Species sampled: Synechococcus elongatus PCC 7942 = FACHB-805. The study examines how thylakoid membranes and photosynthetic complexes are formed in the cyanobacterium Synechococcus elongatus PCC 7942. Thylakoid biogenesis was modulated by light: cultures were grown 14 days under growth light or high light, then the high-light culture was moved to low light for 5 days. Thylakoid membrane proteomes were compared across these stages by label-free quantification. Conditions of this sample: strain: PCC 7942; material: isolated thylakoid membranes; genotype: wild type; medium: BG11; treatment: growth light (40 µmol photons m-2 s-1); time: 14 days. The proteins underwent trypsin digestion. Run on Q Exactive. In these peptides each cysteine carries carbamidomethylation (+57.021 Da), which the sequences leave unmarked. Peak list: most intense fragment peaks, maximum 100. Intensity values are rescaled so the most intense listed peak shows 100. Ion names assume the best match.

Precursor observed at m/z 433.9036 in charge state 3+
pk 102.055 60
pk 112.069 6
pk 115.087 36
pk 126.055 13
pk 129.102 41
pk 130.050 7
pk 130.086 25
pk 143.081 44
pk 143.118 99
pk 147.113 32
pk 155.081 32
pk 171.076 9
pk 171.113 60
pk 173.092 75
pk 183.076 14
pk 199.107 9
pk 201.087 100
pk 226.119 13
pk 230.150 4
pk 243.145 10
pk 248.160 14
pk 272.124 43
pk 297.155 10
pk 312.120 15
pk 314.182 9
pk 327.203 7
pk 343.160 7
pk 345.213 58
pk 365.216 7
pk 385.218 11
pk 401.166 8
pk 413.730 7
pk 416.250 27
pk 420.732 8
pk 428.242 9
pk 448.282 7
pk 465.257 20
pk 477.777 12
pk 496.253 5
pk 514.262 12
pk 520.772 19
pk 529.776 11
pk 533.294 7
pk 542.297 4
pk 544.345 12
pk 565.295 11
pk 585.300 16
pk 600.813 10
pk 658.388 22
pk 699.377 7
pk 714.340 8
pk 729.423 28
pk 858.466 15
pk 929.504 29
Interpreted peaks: 201.087 [internal AE]; 143.118 [a2]; 173.092 [internal AE-CO]; 171.113 [b2]; 102.055 [imm E]; 345.213 [y3]; 143.081 [internal AA]; 272.124 [internal AAE]; 129.102 [y1-H2O]; 115.087 [internal AA-CO]; 147.113 [y1]; 929.504 [y9]; 729.423 [y7]; 416.250 [y4]; 130.086 [y1-NH3]; 658.388 [y6]; 465.257 [y9++]; 520.772 [y10-H2O++]; 858.466 [y8]; 183.076 [internal AE-H2O]; 248.160 [y2]; 544.345 [y5]; 565.295 [y11++]; 385.218 [internal ANKA]; 529.776 [y10++]; 600.813 [y12++]; 243.145 [internal NK]; 314.182 [internal ANK]; 199.107 [internal PT]; 420.732 [y8-H2O++]; 401.166 [internal AEAE]; 327.203 [y3-H2O]; 365.216 [y7++]; 343.160 [internal AAEA]; 230.150 [y2-H2O]
Peptide: VAAEAEANKAPTK
Assignment confidence: 99%
Calculated monoisotopic mass: 1298.6830 Da; Precursor mass error: +4.6 ppm; Intensity explained: 83%; Bonds covered: 12 of 12; Source protein: Uncharacterized protein (Synpcc7942_0843, Q31PZ5); Precursor neutral mass: 1298.689 Da; Order not shown by the fragments: none